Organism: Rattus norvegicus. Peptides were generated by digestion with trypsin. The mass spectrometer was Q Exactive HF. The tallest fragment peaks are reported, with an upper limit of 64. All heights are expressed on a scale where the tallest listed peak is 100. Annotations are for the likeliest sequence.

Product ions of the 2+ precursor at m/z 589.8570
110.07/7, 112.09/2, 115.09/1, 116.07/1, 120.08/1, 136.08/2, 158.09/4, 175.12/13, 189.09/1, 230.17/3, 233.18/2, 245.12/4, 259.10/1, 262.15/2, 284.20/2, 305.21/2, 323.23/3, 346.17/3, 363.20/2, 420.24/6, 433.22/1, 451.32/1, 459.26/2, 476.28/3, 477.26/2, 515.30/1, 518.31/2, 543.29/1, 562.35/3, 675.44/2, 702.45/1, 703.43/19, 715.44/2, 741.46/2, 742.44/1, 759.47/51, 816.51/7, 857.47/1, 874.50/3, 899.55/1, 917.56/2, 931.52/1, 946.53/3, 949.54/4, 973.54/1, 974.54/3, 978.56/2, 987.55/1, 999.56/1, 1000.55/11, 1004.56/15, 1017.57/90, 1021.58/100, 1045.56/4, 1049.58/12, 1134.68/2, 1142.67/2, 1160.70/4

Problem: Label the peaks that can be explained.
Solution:
175.12  y1 +R
262.15  y2 +S
363.20  y3 +T
476.28  y4 +L
702.45  y6 +LI
759.47  y7 +G
420.24  b1 +(+304.21)-D
477.26  b2 +G
703.43  b4 +LI
816.51  b5 +L
917.56  b6 +T
158.09  y1-NH3
245.12  y2-NH3
346.17  y3-NH3
741.46  y7-H2O
742.44  y7-NH3
459.26  b2-H2O
899.55  b6-H2O
562.35  a3
675.44  a4
284.20  int GLI
112.09  immonium R-NH3
305.21  cleaved tag

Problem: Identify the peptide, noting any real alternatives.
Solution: (+304.21)-DGLILTSR
Reliability: 99%
Runners-up: n/a